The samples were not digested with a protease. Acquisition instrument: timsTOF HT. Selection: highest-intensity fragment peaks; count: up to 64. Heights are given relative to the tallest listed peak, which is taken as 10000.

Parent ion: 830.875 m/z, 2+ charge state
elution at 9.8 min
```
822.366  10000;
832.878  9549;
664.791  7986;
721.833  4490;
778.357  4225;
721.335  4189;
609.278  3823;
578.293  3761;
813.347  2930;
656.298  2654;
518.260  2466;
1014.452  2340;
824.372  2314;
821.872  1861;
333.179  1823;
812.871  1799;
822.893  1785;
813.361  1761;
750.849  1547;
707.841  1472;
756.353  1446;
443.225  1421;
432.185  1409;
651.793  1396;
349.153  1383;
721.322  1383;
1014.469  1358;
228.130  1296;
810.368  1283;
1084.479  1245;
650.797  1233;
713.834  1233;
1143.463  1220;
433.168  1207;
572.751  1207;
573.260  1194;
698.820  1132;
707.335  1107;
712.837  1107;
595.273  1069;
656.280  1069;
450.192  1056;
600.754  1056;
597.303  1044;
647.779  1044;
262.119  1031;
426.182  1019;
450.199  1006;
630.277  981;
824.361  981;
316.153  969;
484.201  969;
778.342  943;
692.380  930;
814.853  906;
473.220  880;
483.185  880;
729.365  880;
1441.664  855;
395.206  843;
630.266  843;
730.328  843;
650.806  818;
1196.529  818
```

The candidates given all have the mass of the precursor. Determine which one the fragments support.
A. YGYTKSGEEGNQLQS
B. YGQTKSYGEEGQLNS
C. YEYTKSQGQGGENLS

B - YGQTKSYGEEGQLNS. Matched b and y ions by option: 1 for A, 10 for B and 3 for C.

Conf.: 0.99
Peak assignments: y3-NH3 at 316.153, y3 at 333.179, b3 at 349.153, b4-H2O at 432.185, b4-NH3 at 433.168, y4-H2O at 443.225, b4 at 450.199, y5 at 518.260, b5 at 578.293, y6-NH3 at 630.277, b12-NH3^2+ at 656.280, b12^2+ at 664.791, b13^2+ at 721.335, b13^2+ iso1 at 721.833, b14^2+ at 778.357, precursor-H2O^2+ at 821.872, precursor-NH3^2+ at 822.366, b9 at 1014.452, b13 at 1441.664